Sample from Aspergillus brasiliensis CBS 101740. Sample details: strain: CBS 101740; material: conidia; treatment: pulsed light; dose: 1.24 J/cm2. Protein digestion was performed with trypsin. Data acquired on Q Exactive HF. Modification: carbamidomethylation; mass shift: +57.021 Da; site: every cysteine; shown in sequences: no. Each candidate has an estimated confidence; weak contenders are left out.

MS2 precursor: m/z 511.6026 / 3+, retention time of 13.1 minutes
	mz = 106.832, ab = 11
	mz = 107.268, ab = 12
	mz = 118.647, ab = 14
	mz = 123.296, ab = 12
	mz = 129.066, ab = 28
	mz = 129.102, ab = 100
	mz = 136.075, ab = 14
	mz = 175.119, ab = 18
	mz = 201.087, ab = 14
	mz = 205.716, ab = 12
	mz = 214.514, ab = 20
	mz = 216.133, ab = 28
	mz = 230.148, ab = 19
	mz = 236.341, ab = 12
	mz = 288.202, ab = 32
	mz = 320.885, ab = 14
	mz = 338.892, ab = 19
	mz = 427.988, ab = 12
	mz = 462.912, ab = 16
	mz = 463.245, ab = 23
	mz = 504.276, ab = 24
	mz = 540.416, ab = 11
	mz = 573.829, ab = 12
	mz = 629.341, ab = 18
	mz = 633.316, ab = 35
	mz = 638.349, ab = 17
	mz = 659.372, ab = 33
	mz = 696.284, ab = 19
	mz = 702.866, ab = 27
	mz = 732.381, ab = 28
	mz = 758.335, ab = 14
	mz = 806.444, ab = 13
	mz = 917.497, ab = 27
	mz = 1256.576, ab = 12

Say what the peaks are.
y1 +R: 175.119
y2 +L: 288.202
y4 +SE: 504.276
y5 +E: 633.316
y6 +V: 732.381
y8 +GK: 917.497
y10++ +TK: 573.829
y11++ +E: 638.349
y12++ +E: 702.866
b2 +GA: 129.066
y11-H2O++: 629.341

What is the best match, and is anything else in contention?
* GAEETKGKVESELR - 99%

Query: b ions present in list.
b2.

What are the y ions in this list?
y1, y2, y4, y5, y6, y8, y10, y11 and y12.

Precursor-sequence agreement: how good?
Taking 511.6020 as the calculated m/z, the error equals +1.2 ppm.

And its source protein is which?
ATP synthase subunit d, mitochondrial (ASPBRDRAFT_46373, A0A1L9UBK4), residues 102 to 115.